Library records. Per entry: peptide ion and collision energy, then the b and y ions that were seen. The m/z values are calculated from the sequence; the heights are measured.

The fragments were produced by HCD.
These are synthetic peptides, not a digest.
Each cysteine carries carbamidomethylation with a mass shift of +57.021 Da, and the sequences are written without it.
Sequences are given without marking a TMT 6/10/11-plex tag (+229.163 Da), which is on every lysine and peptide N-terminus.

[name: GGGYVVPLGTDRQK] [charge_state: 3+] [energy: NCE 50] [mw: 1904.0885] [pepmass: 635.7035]
(287.192,70) = b1
(330.721,40) = y3++
(344.213,80) = b2
(376.276,180) = y1
(401.235,480) = b3
(504.334,110) = y2
(564.298,999) = b4
(572.338,20) = y8++
(660.435,70) = y3
(663.366,430) = b5
(762.435,130) = b6
(859.488,10) = b7
(933.531,20) = y6
(1029.593,20) = b9
(1046.616,20) = y7
(1143.668,90) = y8
(1242.737,20) = y9

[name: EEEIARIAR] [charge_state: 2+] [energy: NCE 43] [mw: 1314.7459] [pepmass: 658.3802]
(175.119,999) = y1
(246.156,130) = y2
(359.213,250) = b1
(359.240,130) = y3
(479.264,579) = b6++
(488.255,549) = b2
(535.806,50) = b7++
(571.324,130) = b8++
(586.378,60) = y5
(617.298,939) = b3
(730.382,599) = b4
(801.419,519) = b5
(828.505,60) = y7
(957.520,170) = b6

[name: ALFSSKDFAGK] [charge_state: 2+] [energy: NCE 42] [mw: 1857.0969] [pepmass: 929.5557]
(301.207,999) = b1
(376.276,200) = y1
(414.291,649) = b2
(433.297,320) = y2
(504.334,250) = y3
(561.360,310) = b3
(604.358,130) = b7++
(605.863,30) = y7++
(648.392,160) = b4
(649.379,60) = y8++
(651.403,400) = y4
(722.914,20) = y9++
(735.424,80) = b5
(766.430,130) = y5
(779.456,20) = y10++
(1092.682,40) = b6
(1123.688,30) = y6
(1207.709,230) = b7
(1210.720,50) = y7
(1297.752,60) = y8
(1354.777,40) = b8
(1425.814,20) = b9
(1444.820,40) = y9
(1557.904,20) = y10

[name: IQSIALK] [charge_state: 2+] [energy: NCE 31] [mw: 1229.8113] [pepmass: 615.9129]
(343.254,959) = b1
(376.276,629) = y1
(471.313,559) = b2
(489.360,340) = y2
(558.345,390) = b3
(560.397,659) = y3
(671.429,430) = b4
(673.481,280) = y4
(742.466,410) = b5
(760.513,549) = y5
(855.550,340) = b6
(888.572,999) = y6

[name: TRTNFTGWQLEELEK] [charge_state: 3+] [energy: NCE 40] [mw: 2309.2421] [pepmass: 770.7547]
(244.163,39) = b2++
(331.218,66) = b1
(351.708,66) = b4++
(376.276,999) = y1
(425.243,39) = b5++
(475.766,92) = b6++
(487.319,158) = b2
(504.277,250) = b7++
(505.318,710) = y2
(597.317,355) = b8++
(618.402,526) = y3
(661.346,880) = b9++
(702.410,79) = b4
(717.888,171) = b10++
(747.445,500) = y4
(782.409,171) = b11++
(846.931,118) = b12++
(849.478,53) = b5
(876.488,500) = y5
(903.473,26) = b13++
(950.526,92) = b6
(989.572,302) = y6
(990.523,342) = y14++
(1007.547,447) = b7
(1117.630,39) = y7
(1193.626,263) = b8
(1321.685,171) = b9

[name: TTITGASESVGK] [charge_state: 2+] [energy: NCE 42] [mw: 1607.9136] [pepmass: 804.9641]
(331.218,609) = b1
(376.276,350) = y1
(432.266,999) = b2
(433.297,749) = y2
(532.366,260) = y3
(545.350,410) = b3
(619.398,380) = y4
(646.397,310) = b4
(703.419,290) = b5
(748.440,100) = y5
(774.456,250) = b6
(835.472,230) = y6
(861.488,130) = b7
(906.509,100) = y7
(963.531,180) = y8
(990.531,150) = b8
(1064.578,210) = y9
(1077.562,130) = b9
(1176.631,50) = b10
(1177.663,70) = y10
(1278.710,60) = y11

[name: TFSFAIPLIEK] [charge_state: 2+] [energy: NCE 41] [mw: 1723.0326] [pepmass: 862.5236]
(331.218,480) = b1
(376.276,609) = y1
(478.286,290) = b2
(505.318,410) = y2
(565.318,559) = b3
(618.402,260) = y3
(712.387,709) = b4
(731.486,70) = y4
(783.424,999) = b5
(828.539,699) = y5
(896.508,290) = b6
(941.623,60) = y6
(993.561,10) = b7
(1012.660,30) = y7
(1106.645,20) = b8

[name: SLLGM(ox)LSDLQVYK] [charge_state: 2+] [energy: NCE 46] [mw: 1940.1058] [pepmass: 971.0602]
(317.202,999) = b1
(376.276,390) = y1
(430.286,689) = b2
(539.339,370) = y2
(543.370,360) = b3
(600.392,490) = b4
(638.407,150) = y3
(747.427,40) = b5
(766.466,50) = y4
(879.550,70) = y5
(994.577,30) = y6
(1062.570,10) = b8
(1081.609,20) = y7

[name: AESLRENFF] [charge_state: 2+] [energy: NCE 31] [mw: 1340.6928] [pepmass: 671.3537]
(166.086,271) = y1
(301.207,428) = b1
(313.155,385) = y2
(393.737,442) = b5++
(430.250,771) = b2
(458.258,457) = b6++
(515.280,999) = b7++
(517.282,614) = b3
(588.814,928) = b8++
(630.366,928) = b4
(712.341,185) = y5
(825.425,243) = y6
(912.457,970) = y7
(915.510,71) = b6
(1029.553,143) = b7
(1041.500,814) = y8

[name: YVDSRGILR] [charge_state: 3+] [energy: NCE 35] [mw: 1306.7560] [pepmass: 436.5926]
(175.119,80) = y1
(288.203,20) = y2
(351.224,999) = y6++
(393.234,40) = b1
(458.309,50) = y4
(492.302,20) = b2
(510.787,10) = b7++
(607.329,160) = b3